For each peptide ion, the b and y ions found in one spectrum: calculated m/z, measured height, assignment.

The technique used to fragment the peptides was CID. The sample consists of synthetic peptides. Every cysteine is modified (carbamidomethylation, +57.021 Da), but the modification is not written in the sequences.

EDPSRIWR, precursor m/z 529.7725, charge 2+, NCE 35
361.198(20) y2+
407.738(1000) y6++
465.251(50) y7++
474.282(20) y3+
884.426(10) b7+

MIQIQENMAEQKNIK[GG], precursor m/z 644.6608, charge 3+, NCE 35
245.132(110) b2+
261.156(220) y1+
373.190(200) b3+
374.240(100) y2+
437.243(60) y6++
472.762(70) y7++
486.274(100) b4+
488.283(60) y3+
538.282(80) y8++
614.333(110) b5+
616.378(310) y4+
659.825(130) y10++
722.850(10) b12++
723.854(240) y11++
743.376(60) b6+
744.436(150) y5+
779.871(80) b13++
780.396(750) y12++
836.413(780) b14++
844.425(1000) y13++
857.419(80) b7+
873.479(110) y6+
900.967(200) y14++
944.516(40) y7+
988.459(50) b8+
1059.496(20) b9+
1188.539(20) b10+

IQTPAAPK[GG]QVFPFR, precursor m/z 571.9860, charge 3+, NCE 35
242.150(230) b2+
343.198(160) b3+
397.221(10) y6++
419.240(170) y3+
461.261(10) b8++
511.287(20) b5+
518.290(20) y7++
525.291(20) b9++
566.309(210) y4+
566.817(50) y8++
582.325(30) b6+
602.335(100) y9++
637.854(50) y10++
665.377(120) y5+
686.380(790) y11++
736.904(1000) y12++
793.436(120) y6+
800.933(30) y13++
1132.626(20) y8+

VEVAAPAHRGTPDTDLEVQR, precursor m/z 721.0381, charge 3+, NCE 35
229.118(50) b2+
328.187(40) b3+
399.224(30) b4+
402.246(20) y3+
470.261(50) b5+
536.767(30) y9++
545.294(30) b11++
644.373(50) y5+
651.333(40) b13++
693.852(20) y12++
759.400(40) y6+
762.382(20) y13++
797.900(30) y14++
846.427(1000) y15++
860.447(50) y7+
880.434(10) b17++
881.945(280) y16++
917.464(320) y17++
966.998(320) y18++
1031.519(30) y19++
1072.527(40) y9+
1089.580(10) b11+

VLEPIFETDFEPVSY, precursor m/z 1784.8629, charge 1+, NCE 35
699.408(30) b6+
828.450(40) b7+
929.498(40) b8+
957.420(30) y8+
1044.525(80) b9+
1086.463(20) y9+
1191.593(280) b10+
1233.531(50) y10+
1320.636(1000) b11+
1417.689(20) b12+
1443.668(140) y12+
1516.757(250) b13+
1572.710(40) y13+
1603.789(200) b14+

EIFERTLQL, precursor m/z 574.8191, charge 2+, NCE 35
243.134(230) b2+
260.160(230) y2+
373.245(140) y3+
388.701(100) b6++
390.202(20) b3+
445.243(80) b7++
453.756(170) y7++
474.292(50) y4+
509.272(1000) b8++
510.298(30) y8++
519.245(60) b4+
630.393(100) y5+
675.346(50) b5+
759.436(140) y6+
776.394(50) b6+
889.478(320) b7+
906.504(270) y7+
1017.536(50) b8+

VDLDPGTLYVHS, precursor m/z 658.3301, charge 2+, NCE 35
215.103(80) b2+
243.109(20) y2+
328.187(50) b3+
342.177(20) y3+
437.227(140) y8++
443.214(390) b4+
494.740(40) y9++
505.241(150) y4+
540.266(30) b5+
551.282(70) y10++
597.288(40) b6+
605.809(40) b11++
608.796(20) y11++
618.325(90) y5+
698.336(50) b7+
719.372(30) y6+
776.394(60) y7+
811.420(110) b8+
873.446(1000) y8+
974.483(20) b9+
988.473(140) y9+
1073.551(20) b10+
1101.557(70) y10+
1216.584(10) y11+

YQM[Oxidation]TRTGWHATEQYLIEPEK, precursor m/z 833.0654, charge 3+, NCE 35
276.155(52) y2+
292.129(26) b2+
373.208(442) y3+
427.695(26) b7++
439.165(26) b3+
502.251(195) y4+
520.735(26) b8++
540.212(26) b4+
589.264(442) b9++
615.335(156) y5+
624.783(364) b10++
660.838(26) y11++
675.306(221) b11++
696.313(78) b5+
728.419(234) y6+
729.367(273) y12++
739.828(260) b12++
797.361(182) b6+
803.857(195) b13++
822.407(156) y13++
850.918(26) y14++
854.383(104) b7+
885.389(143) b14++
891.482(208) y7+
901.441(78) y15++
941.931(520) b15++
979.492(39) y16++
998.473(520) b16++
1019.541(169) y8+
1030.016(104) y17++
1040.462(221) b8+
1062.994(1000) b17++
1103.533(195) y18++
1111.520(26) b18++
1148.583(221) y9+
1167.563(65) y19++
1176.042(65) b19++
1177.521(104) b9+
1248.558(13) b10+
1249.631(390) y10+
1320.668(286) y11+
1349.606(26) b11+

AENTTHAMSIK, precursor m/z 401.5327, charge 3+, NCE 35
201.087(130) b2+
343.686(10) y6++
394.210(30) y7++
444.734(60) y8++
501.755(1000) y9++
549.307(20) y5+
566.277(80) y10++

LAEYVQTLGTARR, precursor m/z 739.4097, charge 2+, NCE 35
314.171(90) b3+
331.220(20) y2+
387.733(20) y7++
402.257(20) y3+
451.762(60) y8++
477.234(90) b4+
501.296(120) y9++
503.305(40) y4+
560.326(150) y5+
576.303(100) b5+
582.828(1000) y10++
647.349(150) y11++
652.354(30) b12++
673.410(180) y6+
682.868(120) y12++
704.361(70) b6+
774.458(80) y7+
805.409(20) b7+
902.517(110) y8+
918.493(20) b8+
975.515(20) b9+
1001.585(40) y9+
1147.599(130) b11+
1164.648(20) y10+
1303.700(290) b12+